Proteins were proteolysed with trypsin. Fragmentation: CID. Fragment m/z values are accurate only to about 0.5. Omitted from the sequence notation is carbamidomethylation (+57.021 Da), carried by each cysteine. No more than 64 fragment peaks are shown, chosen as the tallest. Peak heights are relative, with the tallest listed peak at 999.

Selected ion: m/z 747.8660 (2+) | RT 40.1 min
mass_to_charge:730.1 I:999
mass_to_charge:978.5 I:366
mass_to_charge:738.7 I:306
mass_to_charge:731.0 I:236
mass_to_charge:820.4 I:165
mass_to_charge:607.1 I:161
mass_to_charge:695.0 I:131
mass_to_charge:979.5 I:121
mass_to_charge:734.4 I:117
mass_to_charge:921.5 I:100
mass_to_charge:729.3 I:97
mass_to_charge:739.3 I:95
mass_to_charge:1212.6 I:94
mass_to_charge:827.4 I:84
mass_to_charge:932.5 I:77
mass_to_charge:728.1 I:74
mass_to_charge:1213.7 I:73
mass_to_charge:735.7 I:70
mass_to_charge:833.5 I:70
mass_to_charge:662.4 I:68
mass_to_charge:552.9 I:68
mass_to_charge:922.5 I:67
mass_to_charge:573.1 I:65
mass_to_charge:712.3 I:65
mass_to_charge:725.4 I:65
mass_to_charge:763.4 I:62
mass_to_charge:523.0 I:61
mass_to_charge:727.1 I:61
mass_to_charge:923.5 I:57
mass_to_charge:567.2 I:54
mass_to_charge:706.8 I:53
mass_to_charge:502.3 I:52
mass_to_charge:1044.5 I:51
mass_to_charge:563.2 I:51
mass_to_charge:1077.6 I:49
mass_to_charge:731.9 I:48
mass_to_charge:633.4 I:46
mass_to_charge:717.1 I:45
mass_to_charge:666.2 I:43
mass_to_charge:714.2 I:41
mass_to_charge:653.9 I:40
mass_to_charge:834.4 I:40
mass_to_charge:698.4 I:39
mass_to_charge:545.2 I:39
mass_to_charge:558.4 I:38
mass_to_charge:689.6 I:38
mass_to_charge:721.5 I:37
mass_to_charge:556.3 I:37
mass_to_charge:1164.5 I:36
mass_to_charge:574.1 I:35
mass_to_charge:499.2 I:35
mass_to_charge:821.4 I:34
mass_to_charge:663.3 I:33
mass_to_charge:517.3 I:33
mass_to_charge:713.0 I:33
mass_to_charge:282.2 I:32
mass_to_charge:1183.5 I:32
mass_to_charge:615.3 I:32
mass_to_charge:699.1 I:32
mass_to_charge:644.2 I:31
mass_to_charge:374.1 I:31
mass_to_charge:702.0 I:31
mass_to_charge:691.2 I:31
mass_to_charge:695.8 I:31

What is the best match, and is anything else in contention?
IGCSVGTGPVDAAYK
Probability: 99%

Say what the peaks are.
* 567.2 = y5
* 666.2 = y6
* 763.4 = y7
* 820.4 = y8
* 921.5 = y9
* 978.5 = y10
* 1077.6 = y11
* 1164.5 = y12
* 517.3 = b5
* 499.2 = b5-H2O
* 556.3 = b6-H2O
* 738.7 = p-H2O^2+
* 821.4 = y8 iso1
* 922.5 = y9 iso1
* 979.5 = y10 iso1